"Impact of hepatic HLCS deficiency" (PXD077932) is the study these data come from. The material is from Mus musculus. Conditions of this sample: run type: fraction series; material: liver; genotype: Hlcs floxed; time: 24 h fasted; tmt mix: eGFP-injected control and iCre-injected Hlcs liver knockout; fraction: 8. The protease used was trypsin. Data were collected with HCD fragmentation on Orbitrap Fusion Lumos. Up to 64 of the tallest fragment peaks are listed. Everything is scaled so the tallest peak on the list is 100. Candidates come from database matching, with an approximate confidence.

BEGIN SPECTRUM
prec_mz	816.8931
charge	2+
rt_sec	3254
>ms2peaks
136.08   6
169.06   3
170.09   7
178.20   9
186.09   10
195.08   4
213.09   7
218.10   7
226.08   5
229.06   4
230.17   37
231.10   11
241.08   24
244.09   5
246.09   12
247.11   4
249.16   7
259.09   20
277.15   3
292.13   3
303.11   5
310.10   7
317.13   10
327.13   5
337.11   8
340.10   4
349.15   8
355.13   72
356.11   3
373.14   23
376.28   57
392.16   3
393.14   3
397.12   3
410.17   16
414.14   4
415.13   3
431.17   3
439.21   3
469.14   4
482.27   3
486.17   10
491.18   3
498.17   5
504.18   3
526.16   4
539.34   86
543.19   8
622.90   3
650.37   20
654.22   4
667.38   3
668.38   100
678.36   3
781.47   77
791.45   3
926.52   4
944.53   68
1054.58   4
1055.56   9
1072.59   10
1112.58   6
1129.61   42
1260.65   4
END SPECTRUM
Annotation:
- y1 +K(+229.16), 376.28
- y2 +Y, 539.34
- y3 +E, 668.38
- y4 +I, 781.47
- y5 +Y, 944.53
- y6 +Q, 1072.59
- y7 +G, 1129.61
- y8 +M, 1260.65
- b2 +EE, 259.09
- b3 +N, 373.14
- b4 +M, 504.18
- y3-H2O, 650.37
- y5-H2O, 926.52
- y6-H2O, 1054.58
- y6-NH3, 1055.56
- y7-NH3, 1112.58
- b2-H2O, 241.08
- b3-H2O, 355.13
- b3-NH3, 356.11
- b4-H2O, 486.17
- b5-H2O, 543.19
- a2, 231.10
- internal GQ, 186.09
- internal NM-CO, 218.10
- internal EN-H2O, 226.08
- internal EN, 244.09
- internal NM, 246.09
- internal YI-CO, 249.16
- internal YI, 277.15
- internal QY, 292.13
- internal NMG, 303.11
- internal MGQ, 317.13
- internal GQY, 349.15
- internal NMGQ, 431.17
- imm Y, 136.08
- tag ion, 230.17
Match: EENMGQYIEYK(+229.16)
Match probability: 99%
PTMs: a TMT 6/10/11-plex tag on K11; Chemical formula: C69[13C]4H110N15[15N]O24S; Error: +0.8 ppm; Share of listed intensity explained: 85%; Backbone bonds with an ion: 9 of 10; Neutral mass: 1631.772 Da; Residues the ladder does not order: none